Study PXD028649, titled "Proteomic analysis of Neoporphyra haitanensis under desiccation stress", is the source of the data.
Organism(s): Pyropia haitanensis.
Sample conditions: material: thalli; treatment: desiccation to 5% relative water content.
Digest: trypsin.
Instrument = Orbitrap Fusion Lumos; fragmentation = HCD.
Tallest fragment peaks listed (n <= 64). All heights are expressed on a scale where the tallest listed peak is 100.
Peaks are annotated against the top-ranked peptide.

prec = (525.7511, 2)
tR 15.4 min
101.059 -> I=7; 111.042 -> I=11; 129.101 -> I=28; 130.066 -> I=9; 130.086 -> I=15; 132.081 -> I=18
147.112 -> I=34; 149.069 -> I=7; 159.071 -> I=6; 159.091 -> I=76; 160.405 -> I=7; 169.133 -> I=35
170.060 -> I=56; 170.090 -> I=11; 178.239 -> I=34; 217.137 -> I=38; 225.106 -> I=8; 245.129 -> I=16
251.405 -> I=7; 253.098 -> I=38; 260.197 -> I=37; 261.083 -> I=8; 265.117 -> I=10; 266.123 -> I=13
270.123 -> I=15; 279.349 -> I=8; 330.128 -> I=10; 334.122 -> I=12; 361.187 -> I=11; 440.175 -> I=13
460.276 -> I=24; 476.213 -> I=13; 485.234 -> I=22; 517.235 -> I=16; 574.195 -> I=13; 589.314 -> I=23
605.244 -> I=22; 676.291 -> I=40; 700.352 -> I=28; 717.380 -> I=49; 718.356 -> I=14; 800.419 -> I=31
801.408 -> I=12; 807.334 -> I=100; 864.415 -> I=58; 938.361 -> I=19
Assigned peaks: 147.112: y1 +K, 260.197: y2 +I, 460.276: y4 +AE, 589.314: y5 +E, 717.380: y6 +Q, 864.415: y7 +M(+15.99), 334.122: b2 +WM(+15.99), 129.101: y1-H2O, 130.086: y1-NH3, 700.352: y6-NH3, 800.419: y7-CH4SO, 270.123: b2-CH4SO, 574.195: b4-NH3, 517.235: precursor-NH3²⁺, 330.128: int EAE, 159.091: imm W
Proposed peptides: {"WM(+15.99)QEAEIK": 0.99}
PTMs: oxidation on M2
Chemical formula: C46H71N11O15S
Precursor error: +2.3 ppm
Cleavages seen: 6 of 7
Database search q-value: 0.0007
Neutral mass: 1049.488 Da
Order not shown by the fragments: A5-E6